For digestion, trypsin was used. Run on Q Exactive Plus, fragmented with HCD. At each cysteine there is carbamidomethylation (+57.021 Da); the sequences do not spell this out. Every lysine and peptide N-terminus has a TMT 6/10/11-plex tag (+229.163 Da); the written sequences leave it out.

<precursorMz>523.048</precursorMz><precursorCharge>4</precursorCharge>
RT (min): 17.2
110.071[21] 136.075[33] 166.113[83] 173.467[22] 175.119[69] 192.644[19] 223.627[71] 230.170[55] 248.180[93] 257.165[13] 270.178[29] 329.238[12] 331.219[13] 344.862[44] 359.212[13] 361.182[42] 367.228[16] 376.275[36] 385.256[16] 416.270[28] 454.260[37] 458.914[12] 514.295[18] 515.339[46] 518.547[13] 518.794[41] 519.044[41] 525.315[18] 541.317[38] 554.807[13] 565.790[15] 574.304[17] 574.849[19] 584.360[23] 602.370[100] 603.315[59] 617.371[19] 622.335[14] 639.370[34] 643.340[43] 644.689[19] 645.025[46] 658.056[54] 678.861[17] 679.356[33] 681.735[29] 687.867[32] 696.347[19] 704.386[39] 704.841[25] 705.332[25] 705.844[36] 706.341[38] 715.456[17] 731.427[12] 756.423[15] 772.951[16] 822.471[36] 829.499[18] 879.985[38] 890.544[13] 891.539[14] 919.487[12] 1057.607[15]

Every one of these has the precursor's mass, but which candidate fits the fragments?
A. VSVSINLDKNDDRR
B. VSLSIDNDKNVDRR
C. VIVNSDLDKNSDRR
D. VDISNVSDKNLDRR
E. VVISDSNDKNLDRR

Best fit: A
Matched b and y ions stand at 17 for A, 9 for B, 7 for C, 7 for D and 7 for E.

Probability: 0.99
Peak annotations: 602.37: b4, 166.11: y2++, 223.63: y3++, 175.12: y1, 230.17: intact tag, 515.34: b3, 344.86: y6+++, 519.04: prec-NH3++++ 13C, 518.79: prec-NH3++++, 879.99: b12++, 822.47: b11++, 679.36: y9-NH3++, 687.87: y9++, 416.27: b2, 584.36: b4-H2O, 829.50: b6, 715.46: b5, 678.86: y9-H2O++, 574.30: y7++, 565.79: y7-NH3++, 1057.61: b8, 622.34: y8-NH3++, 518.55: prec-H2O++++, 331.22: y2, 458.91: y9+++, 329.24: b1